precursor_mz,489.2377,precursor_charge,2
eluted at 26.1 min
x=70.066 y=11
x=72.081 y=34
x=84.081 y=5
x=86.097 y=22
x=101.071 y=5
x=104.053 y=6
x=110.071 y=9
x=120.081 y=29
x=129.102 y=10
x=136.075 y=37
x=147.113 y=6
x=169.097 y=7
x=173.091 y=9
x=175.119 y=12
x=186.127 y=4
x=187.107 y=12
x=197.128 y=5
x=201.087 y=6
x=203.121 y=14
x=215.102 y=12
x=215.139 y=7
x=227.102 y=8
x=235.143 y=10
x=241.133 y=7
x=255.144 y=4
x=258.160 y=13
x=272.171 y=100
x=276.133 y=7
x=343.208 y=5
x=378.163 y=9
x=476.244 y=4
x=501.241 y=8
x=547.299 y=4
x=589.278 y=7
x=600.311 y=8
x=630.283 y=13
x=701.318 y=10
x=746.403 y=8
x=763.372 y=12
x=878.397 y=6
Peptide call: VDYVNDPR
Estimated confidence: 99%
Modified residues: none; Chemical formula: C42H64N12O15; Explained intensity: 52%; Taxon: Nasonia vitripennis; Residues whose order the peaks leave open: N5-D6
Peak assignments: 272.17 = y2, 136.08 = imm. Y, 72.08 = imm. V, 187.11 = a2, 215.10 = b2, 763.37 = y6, 175.12 = y1, 70.07 = imm. P, 378.16 = b3, 600.31 = y5, 501.24 = y4, 878.40 = y7, 255.14 = y2-NH3

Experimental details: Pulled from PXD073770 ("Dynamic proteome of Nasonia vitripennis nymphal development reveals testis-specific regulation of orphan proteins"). Organism of origin: Nasonia vitripennis. The digest was prepared with trypsin. The instrument in this experiment was Q Exactive HF.